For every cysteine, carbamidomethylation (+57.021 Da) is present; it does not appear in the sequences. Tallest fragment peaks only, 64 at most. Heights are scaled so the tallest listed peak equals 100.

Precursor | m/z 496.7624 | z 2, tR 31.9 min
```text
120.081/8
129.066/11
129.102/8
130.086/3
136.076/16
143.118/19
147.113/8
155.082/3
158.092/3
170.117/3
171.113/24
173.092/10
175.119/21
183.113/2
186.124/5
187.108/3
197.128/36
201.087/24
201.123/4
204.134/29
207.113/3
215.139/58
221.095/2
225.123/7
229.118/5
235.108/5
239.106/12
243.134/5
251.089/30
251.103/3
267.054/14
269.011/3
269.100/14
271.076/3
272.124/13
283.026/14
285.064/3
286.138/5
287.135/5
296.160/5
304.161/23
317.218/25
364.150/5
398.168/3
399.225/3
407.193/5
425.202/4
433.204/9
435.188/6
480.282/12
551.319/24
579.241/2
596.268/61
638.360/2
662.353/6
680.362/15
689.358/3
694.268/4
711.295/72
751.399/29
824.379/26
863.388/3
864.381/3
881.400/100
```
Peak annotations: no ion series assigned
Candidate sequences: no confident match

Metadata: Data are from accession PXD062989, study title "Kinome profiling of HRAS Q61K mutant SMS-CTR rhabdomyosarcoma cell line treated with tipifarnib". Taxon: Homo sapiens. The peptides come from proteins digested with trypsin. Precursors were fragmented using HCD; instrument: Q Exactive HF.